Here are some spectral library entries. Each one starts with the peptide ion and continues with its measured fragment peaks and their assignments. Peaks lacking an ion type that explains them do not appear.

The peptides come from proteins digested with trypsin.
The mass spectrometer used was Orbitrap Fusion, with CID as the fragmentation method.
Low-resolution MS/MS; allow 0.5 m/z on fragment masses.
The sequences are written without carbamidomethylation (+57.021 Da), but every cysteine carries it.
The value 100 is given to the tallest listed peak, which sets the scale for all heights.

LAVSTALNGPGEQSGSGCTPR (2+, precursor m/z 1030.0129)
543.3 [16] b6
590.3 [15] y5
753.5 [19] b8-NH3
821.4 [49] y8
888.4 [34] y18++
949.4 [29] y9
963.5 [30] b11-H2O
1232.4 [31] y12
1289.5 [73] y13
1290.5 [19] y13 M+1
1403.6 [100] y14
1787.8 [28] b19
Probability correct: 99%

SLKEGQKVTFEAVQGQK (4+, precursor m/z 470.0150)
280.2 [10] y5++
315.8 [13] y6++
332.2 [26] y3
416.8 [34] b11+++
440.5 [40] b12+++
442.2 [4] y4-H2O
443.2 [12] y4-NH3
444.2 [3] y4-NH3 M+1
460.3 [66] y4
461.2 [22] y4 M+1
486.4 [2] b9++
559.5 [23] y5
613.4 [4] y6-NH3
624.3 [30] b11++
630.4 [11] y6
631.4 [5] y6 M+1
651.0 [10] b12-H2O++
659.9 [100] b12++
709.6 [20] b13++
773.5 [2] b14++
Probability correct: 99%